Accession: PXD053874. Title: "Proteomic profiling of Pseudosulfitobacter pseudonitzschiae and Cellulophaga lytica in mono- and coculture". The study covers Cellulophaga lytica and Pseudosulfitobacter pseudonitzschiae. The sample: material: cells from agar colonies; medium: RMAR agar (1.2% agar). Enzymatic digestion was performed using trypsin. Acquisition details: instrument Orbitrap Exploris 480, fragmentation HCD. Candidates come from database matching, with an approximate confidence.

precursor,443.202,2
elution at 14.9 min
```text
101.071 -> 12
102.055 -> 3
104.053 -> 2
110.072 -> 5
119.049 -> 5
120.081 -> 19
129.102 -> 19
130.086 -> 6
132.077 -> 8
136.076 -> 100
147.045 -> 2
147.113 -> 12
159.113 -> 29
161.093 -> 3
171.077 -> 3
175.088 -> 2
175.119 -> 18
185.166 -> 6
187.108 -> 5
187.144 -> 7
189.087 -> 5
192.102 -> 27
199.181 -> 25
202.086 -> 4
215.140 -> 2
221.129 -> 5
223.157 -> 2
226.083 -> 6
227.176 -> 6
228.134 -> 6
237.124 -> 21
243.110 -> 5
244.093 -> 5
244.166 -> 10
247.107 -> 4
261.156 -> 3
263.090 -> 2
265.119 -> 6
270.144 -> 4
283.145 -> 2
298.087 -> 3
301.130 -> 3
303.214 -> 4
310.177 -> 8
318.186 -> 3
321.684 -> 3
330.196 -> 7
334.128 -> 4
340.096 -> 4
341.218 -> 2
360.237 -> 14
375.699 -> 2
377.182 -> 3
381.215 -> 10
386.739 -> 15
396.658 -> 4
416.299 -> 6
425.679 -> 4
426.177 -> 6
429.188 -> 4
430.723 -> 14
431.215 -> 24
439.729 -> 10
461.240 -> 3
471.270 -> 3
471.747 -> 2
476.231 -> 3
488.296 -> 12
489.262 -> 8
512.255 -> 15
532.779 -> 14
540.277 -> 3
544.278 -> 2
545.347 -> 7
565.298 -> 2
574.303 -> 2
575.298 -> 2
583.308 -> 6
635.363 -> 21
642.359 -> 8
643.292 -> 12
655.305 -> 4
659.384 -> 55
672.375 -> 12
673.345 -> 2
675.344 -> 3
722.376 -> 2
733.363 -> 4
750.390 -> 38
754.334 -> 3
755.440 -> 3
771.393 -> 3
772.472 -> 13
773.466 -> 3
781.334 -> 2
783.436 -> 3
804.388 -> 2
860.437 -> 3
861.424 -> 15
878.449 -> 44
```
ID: NQMMAYK, confident, 99%
Chemical formula: C37H60N10O11S2
Intensity explained: 23%
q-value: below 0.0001
Protein: Glutamate synthase (NADPH) (Celly_2768, F0RB08)
Position in protein: 109-115
Species: Cellulophaga lytica
Observed mass: 884.389 Da
Order not shown by the fragments: N1-Q2
Ion assignments: 147.113 -> y1, 310.177 -> y2, 381.215 -> y3, 512.255 -> y4, 643.292 -> y5, 243.110 -> b2, 129.102 -> y1-H2O, 130.086 -> y1-NH3, 754.334 -> y6-NH3, 226.083 -> b2-NH3, 101.071 -> immonium Q, 104.053 -> immonium M, 136.076 -> immonium Y
Apparently also in the isolation window: YTSVQDFQGKR/3 at m/z 443.56, with 175.119 -> y1, 265.119 -> b2, 303.214 -> y2, 360.237 -> y3, 488.296 -> y4, 635.363 -> y5, 750.390 -> y6, 878.449 -> y7